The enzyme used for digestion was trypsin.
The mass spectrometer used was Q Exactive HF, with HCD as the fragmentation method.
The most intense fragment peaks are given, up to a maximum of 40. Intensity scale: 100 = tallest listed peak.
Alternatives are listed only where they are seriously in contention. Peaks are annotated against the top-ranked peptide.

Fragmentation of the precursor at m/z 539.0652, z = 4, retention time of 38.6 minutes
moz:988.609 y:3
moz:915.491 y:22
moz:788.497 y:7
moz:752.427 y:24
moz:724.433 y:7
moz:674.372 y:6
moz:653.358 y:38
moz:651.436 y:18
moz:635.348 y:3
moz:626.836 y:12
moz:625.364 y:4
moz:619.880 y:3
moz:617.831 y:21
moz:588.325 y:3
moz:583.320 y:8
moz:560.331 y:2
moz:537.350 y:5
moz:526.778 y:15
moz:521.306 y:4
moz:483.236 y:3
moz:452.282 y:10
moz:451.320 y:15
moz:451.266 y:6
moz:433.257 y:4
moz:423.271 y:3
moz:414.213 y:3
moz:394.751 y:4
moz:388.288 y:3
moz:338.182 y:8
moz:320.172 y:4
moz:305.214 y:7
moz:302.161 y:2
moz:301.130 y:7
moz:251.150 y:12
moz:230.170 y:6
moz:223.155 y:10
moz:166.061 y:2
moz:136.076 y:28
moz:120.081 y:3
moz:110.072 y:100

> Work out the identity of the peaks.
y1 at 451.320; y3 at 651.436; y4 at 788.497; y4^2+ at 394.751; y6 at 988.609; y8^2+ at 619.880; b1 at 452.282; b3 at 653.358; b4 at 752.427; b5 at 915.491; b6^2+ at 526.778; b7^2+ at 583.320; b8^2+ at 626.836; b2-H2O at 521.306; b3-H2O at 635.348; b8-H2O^2+ at 617.831; b9-H2O^2+ at 674.372; a3 at 625.364; a4 at 724.433; internal HL-CO at 223.155; internal HL at 251.150; internal YH at 301.130; internal HLS-H2O at 320.172; internal HLS at 338.182; internal YHL at 414.213; internal HLSI at 451.266; imm. H at 110.072; imm. F at 120.081; imm. Y at 136.076; intact tag at 305.214

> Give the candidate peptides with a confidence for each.
1. (tmtpro)-FSNVYHLSIHISK(tmtpro): almost certain

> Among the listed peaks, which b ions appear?
b1, b3, b4, b5, b6, b7 and b8.

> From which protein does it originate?
PITH domain-containing protein 1 (PITHD1, Q9GZP4), residues 146 to 158.